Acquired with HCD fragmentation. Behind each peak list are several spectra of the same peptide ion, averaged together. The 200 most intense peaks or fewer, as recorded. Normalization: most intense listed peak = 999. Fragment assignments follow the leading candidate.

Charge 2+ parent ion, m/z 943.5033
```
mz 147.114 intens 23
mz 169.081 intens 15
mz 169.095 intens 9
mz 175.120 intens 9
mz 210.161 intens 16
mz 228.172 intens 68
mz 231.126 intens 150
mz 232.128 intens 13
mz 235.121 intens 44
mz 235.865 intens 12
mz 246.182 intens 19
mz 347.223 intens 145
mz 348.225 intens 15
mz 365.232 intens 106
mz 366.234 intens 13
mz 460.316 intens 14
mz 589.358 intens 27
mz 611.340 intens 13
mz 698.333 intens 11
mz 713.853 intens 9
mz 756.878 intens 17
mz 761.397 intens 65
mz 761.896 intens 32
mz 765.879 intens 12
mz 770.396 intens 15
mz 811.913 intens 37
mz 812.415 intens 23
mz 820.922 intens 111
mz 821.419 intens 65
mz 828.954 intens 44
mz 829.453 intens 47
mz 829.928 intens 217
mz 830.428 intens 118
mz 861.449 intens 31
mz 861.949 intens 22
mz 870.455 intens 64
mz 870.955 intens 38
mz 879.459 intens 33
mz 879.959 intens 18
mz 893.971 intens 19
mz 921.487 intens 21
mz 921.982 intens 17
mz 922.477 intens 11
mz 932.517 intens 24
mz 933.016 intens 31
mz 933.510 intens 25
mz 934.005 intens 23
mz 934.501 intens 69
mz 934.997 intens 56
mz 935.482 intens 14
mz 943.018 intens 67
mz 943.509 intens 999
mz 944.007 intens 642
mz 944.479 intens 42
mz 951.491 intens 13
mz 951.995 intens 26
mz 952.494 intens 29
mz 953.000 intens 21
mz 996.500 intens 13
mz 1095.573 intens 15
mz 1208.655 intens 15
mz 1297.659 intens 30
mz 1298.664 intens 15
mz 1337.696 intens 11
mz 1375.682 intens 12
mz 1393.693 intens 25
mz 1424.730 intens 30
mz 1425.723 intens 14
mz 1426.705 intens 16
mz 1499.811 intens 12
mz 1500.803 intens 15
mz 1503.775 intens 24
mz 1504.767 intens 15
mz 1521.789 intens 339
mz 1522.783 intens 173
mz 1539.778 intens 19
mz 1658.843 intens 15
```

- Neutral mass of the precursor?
  Result 1884.992 Da; calc: (m/z − 1.00728) × 2.

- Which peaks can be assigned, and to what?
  [(147.114, "y1"), (210.161, "b2-H2O"), (228.172, "b2"), (235.121, "int. HP"), (246.182, "y2"), (365.232, "b3"), (366.234, "b3 M+1"), (460.316, "y4"), (589.358, "y5"), (713.853, "b13^2"), (761.397, "y14^2"), (761.896, "y14^2 M+1"), (770.396, "b14^2"), (811.913, "b15-H2O^2"), (812.415, "b15-H2O^2 M+1"), (820.922, "b15^2"), (821.419, "b15^2 M+1"), (829.928, "y15^2"), (830.428, "y15^2 M+1"), (861.449, "b16-H2O^2"), (861.949, "b16-H2O^2 M+1"), (870.455, "b16^2"), (870.955, "b16^2 M+1"), (893.971, "y16^2"), (934.501, "prec-H2O^2"), (934.997, "prec-H2O^2 M+1"), (943.509, "prec^2"), (944.007, "prec^2 M+1"), (996.500, "y9"), (1095.573, "y10"), (1208.655, "y11"), (1297.659, "b12"), (1298.664, "b12 M+1"), (1337.696, "y12"), (1424.730, "y13"), (1425.723, "y13 M+1"), (1426.705, "b13"), (1503.775, "y14-H2O"), (1504.767, "y14-H2O M+1"), (1521.789, "y14"), (1522.783, "y14 M+1"), (1539.778, "b14"), (1658.843, "y15")]

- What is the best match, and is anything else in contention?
  VKHPSEIVNVGDEITVK + a sodium ion in place of a proton (+21.982 Da) (site open) [99%]

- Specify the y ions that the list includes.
  y1, y2, y4, y5, y9, y10, y11, y12, y13, y14, y15 and y16.

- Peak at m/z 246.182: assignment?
  It is y2 at m/z 246.182: the last 2 residues (VK), charge 1+.